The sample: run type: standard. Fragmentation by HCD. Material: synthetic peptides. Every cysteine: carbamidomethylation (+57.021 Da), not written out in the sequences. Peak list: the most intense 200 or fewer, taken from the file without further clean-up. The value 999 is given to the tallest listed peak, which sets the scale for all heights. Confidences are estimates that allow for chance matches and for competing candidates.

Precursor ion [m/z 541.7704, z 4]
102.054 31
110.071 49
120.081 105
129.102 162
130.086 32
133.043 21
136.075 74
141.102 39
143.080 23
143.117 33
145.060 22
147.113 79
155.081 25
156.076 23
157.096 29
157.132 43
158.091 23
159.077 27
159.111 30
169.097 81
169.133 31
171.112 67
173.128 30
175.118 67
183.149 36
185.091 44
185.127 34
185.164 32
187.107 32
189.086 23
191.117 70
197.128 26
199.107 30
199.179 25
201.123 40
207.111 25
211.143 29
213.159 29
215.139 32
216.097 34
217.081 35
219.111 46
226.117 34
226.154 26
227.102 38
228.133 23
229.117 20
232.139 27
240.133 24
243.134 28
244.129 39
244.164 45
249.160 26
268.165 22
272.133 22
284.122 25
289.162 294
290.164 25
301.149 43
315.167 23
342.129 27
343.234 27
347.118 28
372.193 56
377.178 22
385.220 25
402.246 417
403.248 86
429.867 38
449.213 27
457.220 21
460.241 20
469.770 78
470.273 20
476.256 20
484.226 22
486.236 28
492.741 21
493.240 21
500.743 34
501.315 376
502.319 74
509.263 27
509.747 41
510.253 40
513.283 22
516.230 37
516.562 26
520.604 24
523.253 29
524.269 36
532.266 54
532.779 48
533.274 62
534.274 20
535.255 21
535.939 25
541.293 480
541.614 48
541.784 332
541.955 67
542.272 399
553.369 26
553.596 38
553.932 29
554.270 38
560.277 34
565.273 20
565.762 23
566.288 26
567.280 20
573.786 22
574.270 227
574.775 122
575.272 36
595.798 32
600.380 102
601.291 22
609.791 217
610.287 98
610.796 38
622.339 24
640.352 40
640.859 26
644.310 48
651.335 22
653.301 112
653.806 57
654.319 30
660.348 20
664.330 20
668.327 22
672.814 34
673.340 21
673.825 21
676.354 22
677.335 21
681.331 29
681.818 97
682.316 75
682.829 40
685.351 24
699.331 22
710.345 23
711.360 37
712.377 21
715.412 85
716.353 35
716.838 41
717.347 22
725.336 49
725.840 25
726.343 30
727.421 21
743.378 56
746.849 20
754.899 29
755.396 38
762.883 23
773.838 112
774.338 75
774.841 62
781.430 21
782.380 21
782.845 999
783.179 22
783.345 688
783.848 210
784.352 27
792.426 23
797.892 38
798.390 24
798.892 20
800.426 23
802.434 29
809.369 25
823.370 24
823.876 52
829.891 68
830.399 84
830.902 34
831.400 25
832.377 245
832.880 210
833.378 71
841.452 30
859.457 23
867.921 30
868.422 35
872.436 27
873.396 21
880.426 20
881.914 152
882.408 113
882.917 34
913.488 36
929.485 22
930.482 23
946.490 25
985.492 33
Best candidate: RRDSLDSSTEASGSDVVLGGR
Posterior probability: 0.99
Modified residues: none | Chemical formula: C85H146N30O36 | Calculated monoisotopic mass: 2163.0516 Da | Cleavages seen: 14 of 20 | Residues the ladder does not order: R1-D6, S8-T9
Peak assignments: 102.054 -> E immonium, 143.117 -> int(LG-CO), 145.060 -> int(SG), 158.091 -> y1-NH3, 159.077 -> int(AS), 171.112 -> int(LG), 173.128 -> int(SL-CO), 175.118 -> y1, 185.164 -> int(VL-CO), 189.086 -> int(ST), 201.123 -> int(SL), 213.159 -> int(VL), 216.097 -> int(ASG), 228.133 -> int(LGG), 229.117 -> int(LD), 232.139 -> y2, 272.133 -> y3-NH3, 289.162 -> y3, 290.164 -> y3 13C, 347.118 -> int(SGSD), 372.193 -> b6(2+), 385.220 -> y4-NH3, 402.246 -> y4, 403.248 -> y4 13C, 500.743 -> b9-H2O(2+), 501.315 -> y5, 502.319 -> y5 13C, 509.263 -> y11(2+), 509.747 -> b9(2+), 510.253 -> b9(2+) 13C, 565.273 -> b10-H2O(2+), 565.762 -> b10-NH3(2+), 573.786 -> y12(2+), 574.270 -> b10(2+), 574.775 -> b10(2+) 13C, 575.272 -> b10(2+) 13C2, 600.380 -> y6, 609.791 -> b11(2+), 610.287 -> b11(2+) 13C, 644.310 -> b12-H2O(2+), 653.301 -> b12(2+), 653.806 -> b12(2+) 13C, 672.814 -> b13-H2O(2+), 681.818 -> b13(2+), 682.316 -> b13(2+) 13C, 711.360 -> y15(2+), 715.412 -> y7, 725.336 -> b14(2+), 725.840 -> b14(2+) 13C, 726.343 -> b14(2+) 13C2, 743.378 -> b6, 773.838 -> b15-H2O(2+), 774.338 -> b15-H2O(2+) 13C, 774.841 -> b15-H2O(2+) 13C2, 782.845 -> b15(2+), 783.345 -> b15(2+) 13C, 783.848 -> b15(2+) 13C2, 784.352 -> b15(2+) 13C3, 802.434 -> y8, 823.370 -> b16-H2O(2+), 823.876 -> b16-NH3(2+), 830.399 -> b7, 831.400 -> b7 13C, 832.377 -> b16(2+), 832.880 -> b16(2+) 13C, 833.378 -> b16(2+) 13C2, 841.452 -> y9-H2O, 859.457 -> y9, 873.396 -> b17-NH3(2+), 881.914 -> b17(2+), 882.408 -> b17(2+) 13C, 882.917 -> b17(2+) 13C2, 929.485 -> y10-NH3, 930.482 -> y10-NH3 13C, 946.490 -> y10